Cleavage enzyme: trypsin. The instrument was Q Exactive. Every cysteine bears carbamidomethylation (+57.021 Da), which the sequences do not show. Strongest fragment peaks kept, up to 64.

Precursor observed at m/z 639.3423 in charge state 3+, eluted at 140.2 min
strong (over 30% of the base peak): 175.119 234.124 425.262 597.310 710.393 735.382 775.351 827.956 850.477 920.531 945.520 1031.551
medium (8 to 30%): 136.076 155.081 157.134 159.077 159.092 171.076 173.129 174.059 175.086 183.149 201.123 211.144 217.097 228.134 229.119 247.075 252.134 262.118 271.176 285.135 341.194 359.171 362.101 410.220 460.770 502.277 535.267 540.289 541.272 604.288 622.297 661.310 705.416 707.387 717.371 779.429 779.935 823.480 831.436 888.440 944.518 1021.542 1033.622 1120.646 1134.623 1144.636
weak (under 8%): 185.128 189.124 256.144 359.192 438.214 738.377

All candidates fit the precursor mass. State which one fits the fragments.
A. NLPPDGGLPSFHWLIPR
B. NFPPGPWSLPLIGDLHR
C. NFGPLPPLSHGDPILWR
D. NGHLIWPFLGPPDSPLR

B fits best.

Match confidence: near certain, 99%
Explained peaks: 155.08 (int PG); 159.09 (immonium W); 173.13 (int SL-28); 175.12 (y1); 183.15 (int LP-28); 201.12 (int SL); 211.14 (int LP); 229.12 (int DL); 234.12 (a2); 252.13 (int PPG); 262.12 (b2); 359.17 (b3); 425.26 (y3); 438.21 (b4-18); 460.77 (y8^2+); 535.27 (int PPGPW); 540.29 (y4); 597.31 (y5); 622.30 (int PPGPWS); 710.39 (y6); 779.43 (y14^2+); 779.94 (y14^2+ 13C); 823.48 (y7); 827.96 (y15^2+); 920.53 (y8); 1033.62 (y9); 1120.65 (y10)
Apparently also in the isolation window: MDDLAGGLISLSELHAFK (3+, m/z 639.66): 247.08 (b2); 362.10 (b3); 502.28 (y4); 831.44 (y7); 944.52 (y8); 1031.55 (y9); 1144.64 (y10)